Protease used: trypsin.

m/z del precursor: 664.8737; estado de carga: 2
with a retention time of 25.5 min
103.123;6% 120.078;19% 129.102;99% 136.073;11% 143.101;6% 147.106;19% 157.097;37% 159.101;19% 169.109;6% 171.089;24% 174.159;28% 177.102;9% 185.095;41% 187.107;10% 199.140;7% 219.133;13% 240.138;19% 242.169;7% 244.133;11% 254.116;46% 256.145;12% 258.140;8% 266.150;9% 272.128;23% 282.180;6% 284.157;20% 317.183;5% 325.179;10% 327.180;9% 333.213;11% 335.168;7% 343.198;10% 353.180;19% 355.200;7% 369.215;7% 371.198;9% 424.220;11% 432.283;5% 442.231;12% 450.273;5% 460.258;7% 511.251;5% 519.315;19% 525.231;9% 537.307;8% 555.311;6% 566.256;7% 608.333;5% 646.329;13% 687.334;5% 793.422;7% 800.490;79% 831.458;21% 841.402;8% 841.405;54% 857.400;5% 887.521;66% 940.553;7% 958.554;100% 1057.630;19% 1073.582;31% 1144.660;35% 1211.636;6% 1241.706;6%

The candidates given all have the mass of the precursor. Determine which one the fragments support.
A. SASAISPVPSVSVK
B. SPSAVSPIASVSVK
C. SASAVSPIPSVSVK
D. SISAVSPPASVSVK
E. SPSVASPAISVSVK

E. The counts of b and y ions that match are 4 for A, 11 for B, 4 for C, 4 for D and 13 for E.

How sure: high, 99%
Fragment ions:
| m/z | ion |
|---|---|
| 333.213 | y3 +SVK |
| 432.283 | y4 +V |
| 519.315 | y5 +S |
| 800.490 | y8 +PAI |
| 887.521 | y9 +S |
| 958.554 | y10 +A |
| 1057.630 | y11 +V |
| 1144.660 | y12 +S |
| 1241.706 | y13 +P |
| 185.095 | b2 +SP |
| 272.128 | b3 +S |
| 371.198 | b4 +V |
| 442.231 | b5 +A |
| 129.102 | y1-H2O |
| 940.553 | y10-H2O |
| 254.116 | b3-H2O |
| 353.180 | b4-H2O |
| 424.220 | b5-H2O |
| 511.251 | b6-H2O |
| 157.097 | a2 |
| 244.133 | a3 |
| 343.198 | a4 |
| 187.107 | internal SV |
| 282.180 | internal PAI |
| 355.200 | internal PSVA |
| 369.215 | internal SPAI |